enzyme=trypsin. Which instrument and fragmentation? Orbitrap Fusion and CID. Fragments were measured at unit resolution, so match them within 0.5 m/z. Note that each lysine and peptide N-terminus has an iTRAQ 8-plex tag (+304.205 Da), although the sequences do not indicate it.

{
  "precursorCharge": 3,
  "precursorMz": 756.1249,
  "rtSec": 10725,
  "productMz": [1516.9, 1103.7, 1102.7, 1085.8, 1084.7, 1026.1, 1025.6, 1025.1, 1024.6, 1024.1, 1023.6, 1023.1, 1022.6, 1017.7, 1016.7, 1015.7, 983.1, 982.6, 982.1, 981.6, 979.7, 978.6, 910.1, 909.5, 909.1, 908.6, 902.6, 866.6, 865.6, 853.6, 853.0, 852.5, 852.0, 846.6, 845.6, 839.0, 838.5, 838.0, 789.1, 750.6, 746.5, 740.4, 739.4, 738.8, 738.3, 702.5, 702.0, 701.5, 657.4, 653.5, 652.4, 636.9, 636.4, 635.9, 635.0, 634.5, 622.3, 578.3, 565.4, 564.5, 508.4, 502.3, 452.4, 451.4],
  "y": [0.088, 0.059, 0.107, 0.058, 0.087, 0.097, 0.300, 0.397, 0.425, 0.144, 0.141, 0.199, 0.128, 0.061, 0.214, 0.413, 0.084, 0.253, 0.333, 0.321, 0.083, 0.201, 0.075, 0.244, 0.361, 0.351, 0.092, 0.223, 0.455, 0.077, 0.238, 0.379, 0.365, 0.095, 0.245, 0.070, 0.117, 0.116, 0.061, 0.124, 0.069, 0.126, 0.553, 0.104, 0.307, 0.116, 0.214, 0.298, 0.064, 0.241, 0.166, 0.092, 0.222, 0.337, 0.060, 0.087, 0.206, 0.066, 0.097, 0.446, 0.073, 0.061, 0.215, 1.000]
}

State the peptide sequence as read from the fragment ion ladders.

The precursor is at m/z 756.1249, its charge is 3+, and its neutral mass is 2265.353 Da.

Take water plus a proton (19.018) as the start and read the y series from the C-terminus:
y1 451.4: +432.4 = K(+304.21)
y2 564.5: +113.1 = L/I
y3 750.6: +186.1 = W
y4 865.6: +115.0 = D
y5 978.6: +113.0 = L/I
Difference between MH+ and the last y ion: 1287.8 = a stretch that the mass alone does not identify

b ladder, starting at 1.007 for a proton, read from the N-terminus:
b? 746.5: +745.5 = a stretch that the mass alone does not identify
b? 845.6: +99.1 = V
b? 902.6: +57.0 = G
b? 1015.7: +113.1 = L/I
b? 1102.7: +87.0 = S
b? 1516.9: +414.2 = a stretch that the mass alone does not identify
Mass difference, last b ion to MH+ minus H2O: 731.4 = a stretch that the mass alone does not identify

Across the two ladders, b 1102.7 to the complement of y 978.6: 186.1 = W

Result: <745.5>VGLSWLDWLK, incomplete where a mass is shown. I and L are not distinguished.

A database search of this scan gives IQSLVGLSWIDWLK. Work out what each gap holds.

- (+304.21)-IQSL: calculated 745.464, observed 745.5
Total: 2265.335 Da calculated, 2265.353 Da from the precursor.

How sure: 99%
Interpreted peaks: 451.4 -> y1, 865.6 -> y4, 564.5 -> y2, 1015.7 -> b7, 852.0 -> b12(2+), 908.6 -> b13(2+), 635.9 -> b9-18(2+), 701.5 -> b10(2+), 845.6 -> b5, 866.6 -> y4 M+1, 452.4 -> y1 M+1, 1016.7 -> b7 M+1, 978.6 -> y5, 750.6 -> y3, 1102.7 -> b8, 565.4 -> y2 M+1, 846.6 -> b5 M+1, 902.6 -> b6, 1516.9 -> b11, 1084.7 -> b8-18, 979.7 -> y5 M+1, 508.4 -> b7(2+), 746.5 -> b4, 1103.7 -> b8 M+1